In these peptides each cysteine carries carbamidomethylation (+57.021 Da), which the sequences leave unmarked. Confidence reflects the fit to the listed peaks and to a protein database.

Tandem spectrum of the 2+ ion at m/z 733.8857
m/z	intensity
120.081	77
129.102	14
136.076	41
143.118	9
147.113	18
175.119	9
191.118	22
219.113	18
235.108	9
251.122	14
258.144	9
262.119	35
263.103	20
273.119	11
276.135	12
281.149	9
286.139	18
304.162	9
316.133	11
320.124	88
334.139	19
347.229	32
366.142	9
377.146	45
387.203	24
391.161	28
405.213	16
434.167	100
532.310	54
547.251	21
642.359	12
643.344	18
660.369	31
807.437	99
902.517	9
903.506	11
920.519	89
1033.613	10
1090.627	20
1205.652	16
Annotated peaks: 147.11 (y1 +K) | 347.23 (y3 +SL) | 532.31 (y5 +GQ) | 660.37 (y6 +Q) | 807.44 (y7 +F) | 920.52 (y8 +I) | 1033.61 (y9 +I) | 1090.63 (y10 +G) | 1205.65 (y11 +D) | 262.12 (b2 +(+43.01)-AF) | 377.15 (b3 +D) | 434.17 (b4 +G) | 547.25 (b5 +I) | 129.10 (y1-18) | 642.36 (y6-18) | 643.34 (y6-17) | 902.52 (y8-18) | 235.11 (int(FD-28)) | 263.10 (int(FD)) | 273.12 (int(GQS)) | 276.14 (int(FQ)) | 286.14 (int(DGI)) | 320.12 (int(FDG)) | 120.08 (immonium F)
Peptide: (+43.01)-AFDGIIFQGQSLK
ID confidence: 0.99
Also possible: none
Intensity explained: 77% | From protein: Splicing factor U2AF 65 kDa subunit (U2AF2, P26368) | Measured neutral mass: 1465.757 Da

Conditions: The biological source of the sample is Homo sapiens. The sample: clinical group: histologically normal; time: adult; material: monocytes; extract: basic reversed-phase peptide fractionation; method: basic reversed-phase fractionation, LTQ Orbitrap Elite; fraction: 16. Fragmentation | HCD.